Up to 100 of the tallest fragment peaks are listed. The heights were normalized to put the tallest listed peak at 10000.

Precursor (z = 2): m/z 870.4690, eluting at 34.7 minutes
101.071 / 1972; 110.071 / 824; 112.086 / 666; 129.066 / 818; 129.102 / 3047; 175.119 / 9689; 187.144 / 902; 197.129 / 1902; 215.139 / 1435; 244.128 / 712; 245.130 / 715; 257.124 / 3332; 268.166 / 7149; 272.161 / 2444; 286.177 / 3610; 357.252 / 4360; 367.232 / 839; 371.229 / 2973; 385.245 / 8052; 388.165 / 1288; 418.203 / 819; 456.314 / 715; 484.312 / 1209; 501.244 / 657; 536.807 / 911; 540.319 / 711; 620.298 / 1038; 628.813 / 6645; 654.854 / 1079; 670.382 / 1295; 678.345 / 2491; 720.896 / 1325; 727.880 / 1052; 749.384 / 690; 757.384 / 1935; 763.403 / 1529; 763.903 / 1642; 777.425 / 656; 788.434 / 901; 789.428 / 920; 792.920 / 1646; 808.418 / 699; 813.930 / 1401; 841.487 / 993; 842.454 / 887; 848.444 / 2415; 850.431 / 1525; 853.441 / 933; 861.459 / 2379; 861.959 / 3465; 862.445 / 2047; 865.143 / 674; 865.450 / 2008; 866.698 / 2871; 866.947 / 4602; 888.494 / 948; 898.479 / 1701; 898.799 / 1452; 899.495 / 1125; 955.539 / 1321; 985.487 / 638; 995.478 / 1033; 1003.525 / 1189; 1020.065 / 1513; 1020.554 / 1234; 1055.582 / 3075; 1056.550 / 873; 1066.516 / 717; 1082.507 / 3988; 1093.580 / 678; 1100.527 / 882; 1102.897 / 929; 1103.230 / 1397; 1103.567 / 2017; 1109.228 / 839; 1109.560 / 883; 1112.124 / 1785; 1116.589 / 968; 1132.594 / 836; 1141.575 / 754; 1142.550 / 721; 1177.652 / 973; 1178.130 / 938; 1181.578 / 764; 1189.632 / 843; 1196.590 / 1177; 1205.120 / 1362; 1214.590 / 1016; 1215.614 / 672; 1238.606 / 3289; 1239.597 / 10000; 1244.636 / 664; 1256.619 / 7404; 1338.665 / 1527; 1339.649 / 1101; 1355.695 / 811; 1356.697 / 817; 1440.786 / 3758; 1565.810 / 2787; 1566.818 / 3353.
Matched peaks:
175.119 → y1 +R
418.203 → y3 +QD
808.418 → y6 +YAR
1256.619 → y10
628.813 → y10 2+
1355.695 → y11 +V
678.345 → y11 2+
727.880 → y12 2+ +V
763.403 → y13 2+ +A
813.930 → y14 2+ +T
215.139 → b2 +IT
286.177 → b3 +A
385.245 → b4 +V
484.312 → b5 +V
1565.810 → b14
995.478 → y8-NH3
1142.550 → y9-NH3
1238.606 → y10-H2O
1239.597 → y10-NH3
620.298 → y10-NH3 2+
1338.665 → y11-NH3
197.129 → b2-H2O
268.166 → b3-H2O
367.232 → b4-H2O
187.144 → a2
357.252 → a4
861.459 → precursor-H2O 2+
861.959 → precursor-NH3 2+
245.130 → int PF
272.161 → int TAV
371.229 → int TAVV
101.071 → Imm-Q
112.086 → Imm-R-NH3
763.903 → y13 2+ iso1
1356.697 → y11 iso1
1566.818 → b14 iso1
Shortlist:
1. ITAVVPFFGYARQDR	0.99
PTMs: none
Molecular formula: C81H122N22O21
Calculated monoisotopic mass: 1738.9155 Da
Share of listed intensity explained: 54%
Cleavages seen: 8 of 14
Protein match: Ribose-phosphate pyrophosphokinase (prs, B2UL20)
Organism: Akkermansia muciniphila
Measured neutral mass: 1738.923 Da
Order not shown by the fragments: P6-G9, Y10-R12, Q13-D14
Probable co-eluting peptide: AGQMLAEIDKLPVQLDVQRAEASK, 3+, precursor 870.81. Ions: b2 129.066, b3 257.124, b4 388.165, y7 789.428, y8 888.494, y13 1440.786

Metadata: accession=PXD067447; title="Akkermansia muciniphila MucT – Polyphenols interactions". The sample was sourced from Akkermansia muciniphila ATCC BAA-835. Conditions of this sample: strain: MucT (ATCC BAA-835); material: cells; medium: basal medium; treatment: vehicle control; time: 12 h. Proteolysis: trypsin. Tandem mass spectra were obtained on Orbitrap Exploris 480 by means of HCD fragmentation.